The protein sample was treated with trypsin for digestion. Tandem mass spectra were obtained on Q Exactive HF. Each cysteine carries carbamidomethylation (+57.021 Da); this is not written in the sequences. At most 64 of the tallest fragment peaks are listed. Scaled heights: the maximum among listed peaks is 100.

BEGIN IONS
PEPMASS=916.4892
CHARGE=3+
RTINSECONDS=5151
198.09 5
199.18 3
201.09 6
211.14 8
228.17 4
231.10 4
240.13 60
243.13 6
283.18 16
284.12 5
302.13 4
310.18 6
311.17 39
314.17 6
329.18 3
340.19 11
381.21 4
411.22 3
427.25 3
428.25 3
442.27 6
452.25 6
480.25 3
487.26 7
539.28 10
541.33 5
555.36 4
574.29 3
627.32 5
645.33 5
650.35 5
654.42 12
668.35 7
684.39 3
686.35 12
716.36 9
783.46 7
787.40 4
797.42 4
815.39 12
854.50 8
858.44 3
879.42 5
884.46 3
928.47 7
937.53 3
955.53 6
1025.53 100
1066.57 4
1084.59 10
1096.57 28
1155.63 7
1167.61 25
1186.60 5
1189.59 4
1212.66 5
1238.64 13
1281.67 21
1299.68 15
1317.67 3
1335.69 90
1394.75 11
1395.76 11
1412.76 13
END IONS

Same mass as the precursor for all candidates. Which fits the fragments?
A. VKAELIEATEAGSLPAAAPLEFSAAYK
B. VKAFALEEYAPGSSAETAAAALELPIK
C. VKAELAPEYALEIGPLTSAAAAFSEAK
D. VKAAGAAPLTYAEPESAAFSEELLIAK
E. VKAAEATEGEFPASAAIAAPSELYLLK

Option A: VKAELIEATEAGSLPAAAPLEFSAAYK.

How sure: 0.99
Fragment matches: y2 310.18, y3 381.21, y4 452.25, y5 539.28, y6 686.35, y7 815.39, y8 928.47, y9 1025.53, y10 1096.57, y11 1167.61, y12 1238.64, y13 1335.69, y13 2+ 668.35, b2 228.17, b4 428.25, b5 541.33, b6 654.42, b7 783.46, b8 854.50, b10 1084.59, b11 1155.63, b12 1212.66, b13 1299.68, b13 2+ 650.35, b14 1412.76, y13-H2O 1317.67, b2-NH3 211.14, b4-NH3 411.22, b9-H2O 937.53, b10-H2O 1066.57, b13-H2O 1281.67, b14-H2O 1394.75, internal AE 201.09, internal TE 231.10, internal PAA 240.13, internal EL 243.13, internal EAT-H2O 284.12, internal EAT 302.13, internal PAAA 311.17, internal AEL 314.17, internal KAE 329.18, internal PLE 340.19, internal AELI 427.25, internal KAEL 442.27, internal PLEF 487.26, internal PLEFS 574.29, internal PLEFSA 645.33, b14-H2O isotope 1395.76